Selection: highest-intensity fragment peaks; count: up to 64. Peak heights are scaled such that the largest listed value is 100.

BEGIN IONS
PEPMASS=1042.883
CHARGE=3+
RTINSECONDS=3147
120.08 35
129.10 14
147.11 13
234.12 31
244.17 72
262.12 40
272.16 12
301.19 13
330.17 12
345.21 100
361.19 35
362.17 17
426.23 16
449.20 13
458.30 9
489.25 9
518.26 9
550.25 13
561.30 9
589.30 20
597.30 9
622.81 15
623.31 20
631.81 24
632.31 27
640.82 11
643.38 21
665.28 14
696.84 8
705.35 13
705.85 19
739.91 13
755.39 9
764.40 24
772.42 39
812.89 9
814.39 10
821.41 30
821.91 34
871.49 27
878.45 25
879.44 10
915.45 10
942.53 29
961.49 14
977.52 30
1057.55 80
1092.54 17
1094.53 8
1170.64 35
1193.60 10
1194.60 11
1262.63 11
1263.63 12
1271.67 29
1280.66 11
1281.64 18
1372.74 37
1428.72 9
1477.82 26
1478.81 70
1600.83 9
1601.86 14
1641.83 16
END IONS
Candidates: {"NFVQKFNVDTSFVDITTIDAVENAITPK": "90%"}
Modifications: none
Molecular formula: C141H220N34O46
Calculated monoisotopic mass: 3125.5921 Da
Cleavages seen: 22 of 27
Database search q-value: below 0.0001
From protein: Cystathionine gamma-lyase (Celly_3025, F0RCW0)
Residues: 117-144
Organism: Cellulophaga lytica
Neutral mass: 3125.627 Da
Marked peaks: 120.08 (imm F) | 129.10 (y1-H2O) | 147.11 (y1) | 234.12 (a2) | 244.17 (y2) | 262.12 (b2) | 330.17 (int DIT) | 345.21 (y3) | 361.19 (b3) | 362.17 (int FVD) | 449.20 (int SFVD) | 458.30 (y4) | 489.25 (b4) | 597.30 (b10++) | 631.81 (b11-H2O++) | 632.31 (b11-H2O++ iso1) | 640.82 (b11++) | 643.38 (y6) | 705.35 (b12-H2O++) | 705.85 (b12-H2O++ iso1) | 755.39 (y7-NH3) | 772.42 (y7) | 812.89 (b14-NH3++) | 821.41 (b14++) | 821.91 (b14++ iso1) | 871.49 (y8) | 878.45 (b7) | 942.53 (y9) | 977.52 (b8) | 1057.55 (y10) | 1092.54 (b9) | 1170.64 (y11) | 1193.60 (b10) | 1194.60 (b10 iso1) | 1262.63 (b11-H2O) | 1263.63 (b11-H2O iso1) | 1271.67 (y12) | 1372.74 (y13) | 1600.83 (y15)

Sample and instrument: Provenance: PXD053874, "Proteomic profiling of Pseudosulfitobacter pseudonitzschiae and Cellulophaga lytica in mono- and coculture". Species listed for the study: Cellulophaga lytica and Pseudosulfitobacter pseudonitzschiae. Sample conditions: material: cells from agar colonies; medium: RMAR agar (1.2% agar). Proteins were digested with trypsin. Fragmentation by HCD; spectra measured on Orbitrap Exploris 480.